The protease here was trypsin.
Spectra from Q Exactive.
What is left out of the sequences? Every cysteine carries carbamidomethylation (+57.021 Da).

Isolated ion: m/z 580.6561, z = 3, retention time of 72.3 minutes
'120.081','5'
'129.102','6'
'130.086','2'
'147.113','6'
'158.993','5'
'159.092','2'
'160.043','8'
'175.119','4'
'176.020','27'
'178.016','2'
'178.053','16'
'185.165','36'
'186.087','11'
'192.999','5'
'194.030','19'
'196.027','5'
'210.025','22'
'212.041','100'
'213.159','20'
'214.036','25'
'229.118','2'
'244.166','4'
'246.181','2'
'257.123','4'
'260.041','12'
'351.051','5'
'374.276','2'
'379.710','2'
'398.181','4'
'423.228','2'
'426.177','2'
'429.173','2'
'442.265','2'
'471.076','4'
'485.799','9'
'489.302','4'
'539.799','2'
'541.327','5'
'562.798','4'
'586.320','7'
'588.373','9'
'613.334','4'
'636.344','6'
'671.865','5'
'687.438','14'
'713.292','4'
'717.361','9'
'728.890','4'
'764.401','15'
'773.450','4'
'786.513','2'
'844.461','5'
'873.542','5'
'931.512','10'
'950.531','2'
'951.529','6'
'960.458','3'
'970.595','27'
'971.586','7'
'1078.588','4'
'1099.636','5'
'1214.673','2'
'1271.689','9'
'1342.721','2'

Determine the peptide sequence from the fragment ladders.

From precursor m/z 580.6561 and charge 3+, the neutral mass comes to 1738.946 Da.

y fragments, read from the C-terminus, starting with one water and one proton (19.018):
y1 147.113: +128.095 = K
y2 246.181: +99.068 = V
y3 374.276: +128.095 = K
y4 489.302: +115.026 = D
y5 588.373: +99.071 = V
y6 687.438: +99.065 = V
y7 786.513: +99.075 = V
y8 873.542: +87.029 = S
y9 970.595: +97.053 = P
y10 1099.636: +129.041 = E
y11 1214.673: +115.037 = D
y12 1271.689: +57.016 = G
y13 1342.721: +71.032 = A
End of the y ladder to MH+: 397.23 = unidentified residues

Reading, N- to C-terminus: [397.23 Da]AGDEPSVVVDKVK (unresolved stretches are given as masses).

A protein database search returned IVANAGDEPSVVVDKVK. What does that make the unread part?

Gap 397.23 -> IVAN (397.233)
Whole peptide: calculated 1738.947 Da, measured 1738.946.

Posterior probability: 99%
Fragment ions: {"y1": 147.113, "y2": 246.181, "y3": 374.276, "y4": 489.302, "y5": 588.373, "y6": 687.438, "y7": 786.513, "y8": 873.542, "y9": 970.595, "y9 2+": 485.799, "y10": 1099.636, "y11": 1214.673, "y12": 1271.689, "y12 2+": 636.344, "y13": 1342.721, "y13 2+": 671.865, "y14 2+": 728.890, "y15 2+": 764.401, "b2": 213.159, "y1-H2O": 129.102, "y1-NH3": 130.086, "a2": 185.165, "internal ANA": 257.123, "internal VVDK": 442.265}